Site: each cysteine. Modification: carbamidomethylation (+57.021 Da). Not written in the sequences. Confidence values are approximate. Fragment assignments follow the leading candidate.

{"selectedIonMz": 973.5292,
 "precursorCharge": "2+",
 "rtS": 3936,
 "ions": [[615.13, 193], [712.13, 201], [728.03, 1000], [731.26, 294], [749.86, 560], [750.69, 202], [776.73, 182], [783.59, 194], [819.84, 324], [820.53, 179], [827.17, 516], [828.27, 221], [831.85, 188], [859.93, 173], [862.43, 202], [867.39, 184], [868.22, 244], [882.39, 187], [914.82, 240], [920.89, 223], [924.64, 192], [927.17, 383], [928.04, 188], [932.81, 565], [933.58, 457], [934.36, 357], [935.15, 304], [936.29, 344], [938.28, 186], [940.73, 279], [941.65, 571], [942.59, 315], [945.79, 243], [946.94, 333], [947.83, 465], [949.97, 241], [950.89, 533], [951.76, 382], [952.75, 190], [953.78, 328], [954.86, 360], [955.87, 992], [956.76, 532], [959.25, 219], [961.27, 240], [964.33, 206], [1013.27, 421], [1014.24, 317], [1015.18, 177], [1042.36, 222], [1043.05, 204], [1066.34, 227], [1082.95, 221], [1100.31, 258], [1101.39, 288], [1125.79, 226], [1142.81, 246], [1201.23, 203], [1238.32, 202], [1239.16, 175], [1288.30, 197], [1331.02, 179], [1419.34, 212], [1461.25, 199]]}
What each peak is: none made
Proposed peptide: VLAVAGM[Oxidation]STSPETAIEILK (prob. 65%); other (prob. 35%)
Precursor neutral mass: 1945.044 Da

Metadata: Proteolytic enzyme: trypsin. Fragmentation by CID. Fragment masses are of low resolution, good to about 0.5 m/z.